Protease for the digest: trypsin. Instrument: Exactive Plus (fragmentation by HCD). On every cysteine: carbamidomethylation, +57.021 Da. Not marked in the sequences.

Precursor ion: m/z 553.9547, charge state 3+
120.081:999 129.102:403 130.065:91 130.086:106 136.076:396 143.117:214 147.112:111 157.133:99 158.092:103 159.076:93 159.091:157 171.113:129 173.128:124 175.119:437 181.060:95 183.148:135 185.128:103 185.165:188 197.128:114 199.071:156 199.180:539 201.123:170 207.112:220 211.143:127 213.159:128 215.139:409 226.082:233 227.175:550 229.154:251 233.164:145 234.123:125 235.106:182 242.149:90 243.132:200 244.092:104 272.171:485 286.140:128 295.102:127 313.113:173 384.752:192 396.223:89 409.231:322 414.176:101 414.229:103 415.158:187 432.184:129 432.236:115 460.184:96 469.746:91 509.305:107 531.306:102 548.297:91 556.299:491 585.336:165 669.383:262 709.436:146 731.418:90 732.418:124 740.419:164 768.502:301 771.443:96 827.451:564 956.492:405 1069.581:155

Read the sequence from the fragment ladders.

Given a precursor m/z of 553.9547 and a charge of 3+, the neutral mass equals 1658.842 Da.

Stepping through the y ions from the C-terminus, beginning from water plus a proton (19.018):
y1 175.119: +156.101 = R
y2 272.171: +97.052 = P
y3 409.231: +137.060 = H
y4 556.299: +147.068 = F
y5 669.383: +113.084 = L/I
y6 740.419: +71.036 = A
y7 827.451: +87.032 = S
y8 956.492: +129.041 = E
y9 1069.581: +113.089 = L/I
Final y -> MH+: 590.27 = a stretch that the mass alone does not identify

What the steps support is <gap 590.27>LESALFHPR; they leave the rest open. Leu and Ile weigh the same, so both are written L.

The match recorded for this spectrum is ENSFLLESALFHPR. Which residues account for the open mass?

ENSFL weighs 590.270, for the gap of 590.27.
Calculated mass 1658.842 Da; observed 1658.842 Da.

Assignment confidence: secure
Ion assignments: imm(F) 120.081, y1-NH3 158.092, y1 175.119, b2-H2O 226.082, b2 244.092, y2 272.171, b3-H2O 313.113, y3 409.231, y7^2+ 414.229, b4-H2O 460.184, y8-H2O^2+ 469.746, y4 556.299, y5 669.383, y6 740.419, y7 827.451, y8 956.492, y9 1069.581